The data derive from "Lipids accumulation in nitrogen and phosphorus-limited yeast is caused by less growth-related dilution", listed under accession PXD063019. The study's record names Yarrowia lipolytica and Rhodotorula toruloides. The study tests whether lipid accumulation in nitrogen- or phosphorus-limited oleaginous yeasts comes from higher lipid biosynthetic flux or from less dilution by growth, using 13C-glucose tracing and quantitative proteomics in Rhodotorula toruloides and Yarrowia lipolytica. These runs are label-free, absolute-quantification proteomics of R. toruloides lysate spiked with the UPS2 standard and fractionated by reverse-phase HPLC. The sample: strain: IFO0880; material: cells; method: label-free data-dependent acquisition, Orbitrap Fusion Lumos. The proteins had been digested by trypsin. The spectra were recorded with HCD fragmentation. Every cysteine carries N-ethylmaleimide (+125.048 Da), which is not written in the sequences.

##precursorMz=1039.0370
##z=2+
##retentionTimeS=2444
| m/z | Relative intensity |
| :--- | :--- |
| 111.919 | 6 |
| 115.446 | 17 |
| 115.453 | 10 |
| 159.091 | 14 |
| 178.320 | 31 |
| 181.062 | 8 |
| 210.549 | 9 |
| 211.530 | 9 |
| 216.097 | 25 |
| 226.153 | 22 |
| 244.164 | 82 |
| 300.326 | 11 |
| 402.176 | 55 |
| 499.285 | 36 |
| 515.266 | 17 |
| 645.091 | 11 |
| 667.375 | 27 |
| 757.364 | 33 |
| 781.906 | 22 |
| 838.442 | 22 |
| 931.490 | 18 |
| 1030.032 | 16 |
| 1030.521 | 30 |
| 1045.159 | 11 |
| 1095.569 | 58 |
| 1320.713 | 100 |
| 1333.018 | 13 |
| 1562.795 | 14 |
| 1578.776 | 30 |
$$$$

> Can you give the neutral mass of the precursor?
2076.059 Da, found by subtracting 1.00728 from the m/z and multiplying the difference by 2.

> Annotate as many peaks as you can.
imm W = 159.091; b2 = 216.097; y2-H2O = 226.153; y2 = 244.164; b3 = 402.176; y5 = 499.285; b4 = 515.266; y7 = 667.375; b6 = 757.364; y15^2 = 781.906; y17^2 = 931.490; prec-H2O^2 = 1030.032; prec-NH3^2 = 1030.521; y11 = 1095.569; y13 = 1320.713; y15 = 1562.795; b14 = 1578.776

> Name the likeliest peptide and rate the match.
SQWINQPKPETTPAPSAPK (prob. 99%)

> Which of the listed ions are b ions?
b2, b3, b4, b6 and b14.